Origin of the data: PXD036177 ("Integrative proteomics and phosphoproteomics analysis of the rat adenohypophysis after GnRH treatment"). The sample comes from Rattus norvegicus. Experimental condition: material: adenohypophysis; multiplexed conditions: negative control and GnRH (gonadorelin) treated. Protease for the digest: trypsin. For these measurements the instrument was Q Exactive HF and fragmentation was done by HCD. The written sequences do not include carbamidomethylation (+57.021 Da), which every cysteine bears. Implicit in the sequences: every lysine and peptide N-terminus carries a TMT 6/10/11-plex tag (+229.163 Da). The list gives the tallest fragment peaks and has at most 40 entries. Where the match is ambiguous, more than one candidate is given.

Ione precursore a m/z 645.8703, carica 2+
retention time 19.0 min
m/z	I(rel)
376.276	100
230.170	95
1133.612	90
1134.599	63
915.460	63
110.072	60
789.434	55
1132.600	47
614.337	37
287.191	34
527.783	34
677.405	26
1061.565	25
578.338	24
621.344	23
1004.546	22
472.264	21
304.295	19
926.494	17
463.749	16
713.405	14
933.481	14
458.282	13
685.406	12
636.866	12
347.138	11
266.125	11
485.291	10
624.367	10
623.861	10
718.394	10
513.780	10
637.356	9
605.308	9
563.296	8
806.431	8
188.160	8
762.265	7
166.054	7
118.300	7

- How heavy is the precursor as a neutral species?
  1289.726 Da, i.e. (m/z − 1.00728) × 2.

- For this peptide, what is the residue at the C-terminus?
  Lysine, written K.

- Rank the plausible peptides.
  GPTEVSDK (secure, 98%)

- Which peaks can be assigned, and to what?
  230.170 → tag ion
287.191 → b1
376.276 → y1
485.291 → b3
578.338 → y3
614.337 → b4
636.866 → p-H2O++
637.356 → p-NH3++
677.405 → y4
685.406 → a5
713.405 → b5
789.434 → y5-NH3
806.431 → y5
915.460 → b7
1004.546 → y7

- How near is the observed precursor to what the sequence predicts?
  The calculated m/z comes out at 645.8689, for an error of +2.1 ppm.

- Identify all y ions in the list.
  y1, y3, y4, y5 and y7.